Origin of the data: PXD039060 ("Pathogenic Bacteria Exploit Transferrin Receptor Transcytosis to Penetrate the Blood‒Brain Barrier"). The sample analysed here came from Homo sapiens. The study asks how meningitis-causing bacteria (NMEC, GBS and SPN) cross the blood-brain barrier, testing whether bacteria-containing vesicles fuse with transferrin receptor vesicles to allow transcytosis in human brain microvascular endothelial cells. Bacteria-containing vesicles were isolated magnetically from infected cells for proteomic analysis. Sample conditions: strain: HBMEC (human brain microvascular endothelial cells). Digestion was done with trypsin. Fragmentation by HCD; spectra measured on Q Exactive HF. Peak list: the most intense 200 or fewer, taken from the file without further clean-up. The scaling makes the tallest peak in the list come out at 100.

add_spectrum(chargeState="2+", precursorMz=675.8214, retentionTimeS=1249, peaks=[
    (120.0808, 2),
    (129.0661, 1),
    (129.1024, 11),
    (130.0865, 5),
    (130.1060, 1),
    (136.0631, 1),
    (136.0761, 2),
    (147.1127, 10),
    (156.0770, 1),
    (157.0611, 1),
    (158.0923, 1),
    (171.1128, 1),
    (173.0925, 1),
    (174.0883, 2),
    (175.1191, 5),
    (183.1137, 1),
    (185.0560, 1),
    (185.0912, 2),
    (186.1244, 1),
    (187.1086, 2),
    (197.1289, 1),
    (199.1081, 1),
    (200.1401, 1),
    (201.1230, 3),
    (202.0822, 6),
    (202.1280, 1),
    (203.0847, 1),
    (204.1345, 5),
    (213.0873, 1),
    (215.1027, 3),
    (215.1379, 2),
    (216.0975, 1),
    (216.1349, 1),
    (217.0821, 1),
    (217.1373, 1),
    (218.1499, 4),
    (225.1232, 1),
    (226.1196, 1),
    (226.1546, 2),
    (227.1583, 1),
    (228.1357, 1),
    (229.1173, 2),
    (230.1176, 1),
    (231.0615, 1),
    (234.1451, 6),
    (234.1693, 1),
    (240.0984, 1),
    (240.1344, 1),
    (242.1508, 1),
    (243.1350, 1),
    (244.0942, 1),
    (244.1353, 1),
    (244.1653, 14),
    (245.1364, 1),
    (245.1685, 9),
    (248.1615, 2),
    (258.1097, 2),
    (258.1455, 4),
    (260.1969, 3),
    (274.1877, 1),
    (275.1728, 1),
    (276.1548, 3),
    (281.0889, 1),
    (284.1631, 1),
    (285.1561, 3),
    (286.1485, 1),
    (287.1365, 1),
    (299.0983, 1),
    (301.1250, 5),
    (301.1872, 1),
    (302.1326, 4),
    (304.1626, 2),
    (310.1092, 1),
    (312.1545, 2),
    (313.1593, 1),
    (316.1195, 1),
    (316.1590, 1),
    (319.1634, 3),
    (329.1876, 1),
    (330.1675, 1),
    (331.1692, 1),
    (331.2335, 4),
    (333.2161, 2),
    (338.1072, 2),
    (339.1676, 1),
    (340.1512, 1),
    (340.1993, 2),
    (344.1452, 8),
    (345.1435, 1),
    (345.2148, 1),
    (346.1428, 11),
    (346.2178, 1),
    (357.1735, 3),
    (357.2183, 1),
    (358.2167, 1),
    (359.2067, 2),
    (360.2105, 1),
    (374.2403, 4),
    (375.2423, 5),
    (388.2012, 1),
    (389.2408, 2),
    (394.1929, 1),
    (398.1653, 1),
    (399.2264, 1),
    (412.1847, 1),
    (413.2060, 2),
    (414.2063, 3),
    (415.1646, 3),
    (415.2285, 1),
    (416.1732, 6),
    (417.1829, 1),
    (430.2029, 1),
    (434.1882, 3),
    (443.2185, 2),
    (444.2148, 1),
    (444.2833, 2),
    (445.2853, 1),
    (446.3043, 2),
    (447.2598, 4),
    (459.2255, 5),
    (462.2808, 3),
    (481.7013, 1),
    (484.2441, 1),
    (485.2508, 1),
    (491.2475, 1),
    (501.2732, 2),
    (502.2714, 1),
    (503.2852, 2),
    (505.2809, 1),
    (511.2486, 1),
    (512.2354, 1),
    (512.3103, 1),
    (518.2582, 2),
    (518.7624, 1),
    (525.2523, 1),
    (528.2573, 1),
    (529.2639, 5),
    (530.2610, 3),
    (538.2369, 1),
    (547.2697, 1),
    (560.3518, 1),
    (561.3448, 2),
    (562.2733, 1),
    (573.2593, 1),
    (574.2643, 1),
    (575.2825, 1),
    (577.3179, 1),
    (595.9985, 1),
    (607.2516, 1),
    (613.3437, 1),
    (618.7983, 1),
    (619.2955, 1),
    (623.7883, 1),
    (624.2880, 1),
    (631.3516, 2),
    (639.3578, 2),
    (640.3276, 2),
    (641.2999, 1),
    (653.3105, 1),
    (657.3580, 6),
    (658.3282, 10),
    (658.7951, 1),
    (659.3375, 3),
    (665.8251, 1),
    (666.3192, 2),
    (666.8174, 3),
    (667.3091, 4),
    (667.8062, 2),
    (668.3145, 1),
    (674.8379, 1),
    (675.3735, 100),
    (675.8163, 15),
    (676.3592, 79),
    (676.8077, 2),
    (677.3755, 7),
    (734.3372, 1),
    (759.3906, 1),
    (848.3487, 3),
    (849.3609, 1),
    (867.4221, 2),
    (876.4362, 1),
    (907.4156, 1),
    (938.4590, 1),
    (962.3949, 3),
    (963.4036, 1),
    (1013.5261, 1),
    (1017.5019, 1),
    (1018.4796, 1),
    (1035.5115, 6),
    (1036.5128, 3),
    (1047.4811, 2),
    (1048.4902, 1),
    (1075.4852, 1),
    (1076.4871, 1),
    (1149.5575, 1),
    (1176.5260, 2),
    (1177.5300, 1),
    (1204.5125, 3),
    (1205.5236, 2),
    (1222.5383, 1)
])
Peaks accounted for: 147.1127 -> y1 +K, 276.1548 -> y2 +E, 389.2408 -> y3 +L, 503.2852 -> y4 +N, 867.4221 -> y7 +LND(na), 938.4590 -> y8 +A, 1035.5115 -> y9 +P, 518.2582 -> y9²⁺, 1149.5575 -> y10 +N, 575.2825 -> y10²⁺, 618.7983 -> y11²⁺ +S, 202.0822 -> b2 +NS, 848.3487 -> b8, 962.3949 -> b9 +N, 1075.4852 -> b10 +L, 1204.5125 -> b11 +E, 129.1024 -> y1-H2O, 130.0865 -> y1-NH3, 258.1455 -> y2-H2O, 1017.5019 -> y9-H2O, 1018.4796 -> y9-NH3, 185.0560 -> b2-NH3, 299.0983 -> b3-NH3, 174.0883 -> a2, 1047.4811 -> a10, 1176.5260 -> a11, 666.8174 -> p-H2O²⁺, 667.3091 -> p-NH3²⁺, 675.8163 -> p²⁺, 130.1060 -> y1-H2O+i, 203.0847 -> b2+i, 518.7624 -> y9²⁺+i, 619.2955 -> y11²⁺+i, 667.8062 -> p-NH3²⁺+i, 963.4036 -> b9+i, 1036.5128 -> y9+i, 1048.4902 -> a10+i, 1076.4871 -> b10+i, 1177.5300 -> a11+i, 1205.5236 -> b11+i
Likeliest peptide: NSNPALNDNLEK and a sodium ion in place of a proton (+21.982 Da), position not fixed by the fragments
Match confidence: probable, 90%
Protein's organism: Homo sapiens
Observed mass: 1349.628 Da